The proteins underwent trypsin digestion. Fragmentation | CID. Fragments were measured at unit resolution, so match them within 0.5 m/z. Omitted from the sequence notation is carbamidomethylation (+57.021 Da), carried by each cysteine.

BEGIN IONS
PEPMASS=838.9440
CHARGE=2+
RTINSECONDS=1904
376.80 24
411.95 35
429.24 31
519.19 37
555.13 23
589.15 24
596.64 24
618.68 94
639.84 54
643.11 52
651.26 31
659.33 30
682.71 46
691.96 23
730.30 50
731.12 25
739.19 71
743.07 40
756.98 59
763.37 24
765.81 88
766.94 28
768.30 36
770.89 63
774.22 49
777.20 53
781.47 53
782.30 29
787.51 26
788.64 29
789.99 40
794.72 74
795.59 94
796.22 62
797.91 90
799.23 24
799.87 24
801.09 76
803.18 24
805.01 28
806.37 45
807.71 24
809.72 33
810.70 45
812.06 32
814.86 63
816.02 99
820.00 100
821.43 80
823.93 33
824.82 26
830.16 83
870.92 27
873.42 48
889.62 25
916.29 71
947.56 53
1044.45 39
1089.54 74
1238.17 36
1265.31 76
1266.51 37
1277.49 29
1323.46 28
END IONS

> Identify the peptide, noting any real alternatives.
KAIGAFAAADSFDHKK (98%)

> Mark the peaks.
411.95 (y3); 618.68 (y11^2); 659.33 (b7); 682.71 (y13^2); 730.30 (b8); 731.12 (b8 iso1); 739.19 (y14^2); 830.16 (precursor-H2O^2); 916.29 (b10); 947.56 (y8); 1089.54 (y10); 1265.31 (b13)

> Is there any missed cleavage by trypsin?
2 missed: after K1 and K15.